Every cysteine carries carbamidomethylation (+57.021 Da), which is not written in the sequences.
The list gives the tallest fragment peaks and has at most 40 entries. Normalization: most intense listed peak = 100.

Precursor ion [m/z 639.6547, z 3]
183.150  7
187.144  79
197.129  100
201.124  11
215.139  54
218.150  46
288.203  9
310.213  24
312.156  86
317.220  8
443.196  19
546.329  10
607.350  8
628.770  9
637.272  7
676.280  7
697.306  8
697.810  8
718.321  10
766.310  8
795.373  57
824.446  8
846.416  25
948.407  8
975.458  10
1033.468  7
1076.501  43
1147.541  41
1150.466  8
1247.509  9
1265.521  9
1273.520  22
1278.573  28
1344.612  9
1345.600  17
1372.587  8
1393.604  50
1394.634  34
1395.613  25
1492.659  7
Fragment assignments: y2 +AK at 218.150 | y3 +V at 317.220 | y5 +TQ at 546.329 | y7 +FM at 824.446 | y8 +E[+21.9819] at 975.458 | y9 +T at 1076.501 | y10 +A at 1147.541 | y11 +M at 1278.573 | y12 +D at 1393.604 | y12++ at 697.306 | y13 +V at 1492.659 | y14++ +P at 795.373 | b2 +LT at 215.139 | y2-NH3 at 201.124 | b2-H2O at 197.129 | b3-H2O at 310.213 | a2 at 187.144 | internal PVD at 312.156 | internal PVDM at 443.196 | y12++ isotope at 697.810
Proposed peptide: LTIPVDMATEFMTQVAK, carrying a sodium ion in place of a proton (+21.982 Da) at an undetermined site (fairly confident)
Precursor neutral mass: 1915.942 Da

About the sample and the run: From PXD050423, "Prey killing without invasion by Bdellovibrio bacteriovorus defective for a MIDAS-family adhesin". The sample: organism: Escherichia coli prey with Bdellovibrio bacteriovorus predator; strain: B. bacteriovorus HD100 Δbd0875 on E. coli S17-1; material: empty bdelloplasts enriched by Percoll gradient; genotype: predator deletion of bd0875 (MIDAS adhesin). Protease for the digest: trypsin. Spectra from Q Exactive, fragmentation method HCD.